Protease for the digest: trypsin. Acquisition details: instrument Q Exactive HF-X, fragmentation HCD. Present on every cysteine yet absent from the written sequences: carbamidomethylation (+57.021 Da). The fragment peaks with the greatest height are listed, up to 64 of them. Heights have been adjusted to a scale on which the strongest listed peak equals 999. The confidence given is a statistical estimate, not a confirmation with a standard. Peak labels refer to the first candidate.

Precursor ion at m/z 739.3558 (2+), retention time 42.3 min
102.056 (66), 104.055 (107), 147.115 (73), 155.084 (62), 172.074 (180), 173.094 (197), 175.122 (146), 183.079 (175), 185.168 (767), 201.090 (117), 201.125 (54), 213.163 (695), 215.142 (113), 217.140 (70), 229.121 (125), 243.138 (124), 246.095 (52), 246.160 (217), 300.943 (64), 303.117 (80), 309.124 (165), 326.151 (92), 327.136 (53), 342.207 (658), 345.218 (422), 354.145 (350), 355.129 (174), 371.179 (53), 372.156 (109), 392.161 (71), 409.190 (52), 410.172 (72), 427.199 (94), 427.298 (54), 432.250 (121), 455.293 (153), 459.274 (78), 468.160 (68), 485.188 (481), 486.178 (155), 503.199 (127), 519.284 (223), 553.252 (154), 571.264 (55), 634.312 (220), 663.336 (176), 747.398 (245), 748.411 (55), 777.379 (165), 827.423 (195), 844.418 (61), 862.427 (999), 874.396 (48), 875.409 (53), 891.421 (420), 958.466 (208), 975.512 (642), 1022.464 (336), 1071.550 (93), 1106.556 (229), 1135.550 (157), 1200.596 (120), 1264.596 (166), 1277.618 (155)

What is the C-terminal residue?
Lysine [K].

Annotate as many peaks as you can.
147.115,y1 +K
345.218,y3 +PT
432.250,y4 +S
519.284,y5 +S
634.312,y6 +D
747.398,y7 +L
862.427,y8 +D
975.512,y9 +I
1106.556,y10 +M
1277.618,y12 +GN
201.090,b2 +EA
372.156,b4 +GN
503.199,b5 +M
844.418,y8-H2O
183.079,b2-H2O
354.145,b4-H2O
355.129,b4-NH3
485.188,b5-H2O
102.056,a1
173.094,a2
172.074,internal GN
201.125,internal ID-CO
229.121,internal ID
246.095,internal NM
303.117,internal GNM
104.055,imm M

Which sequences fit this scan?
1) EAGNMIDLDSSPTK (almost certain, 99%)
Probable co-eluting peptide: LVELMNNGM[Oxidation]NVAR (2+), giving y1 175.122, b2 213.163, y2 246.160, b3 342.207, b4 455.293, y4 459.274, y6 663.336, y7 777.379, y8 891.421, y9 1022.464, y10 1135.550, y11 1264.596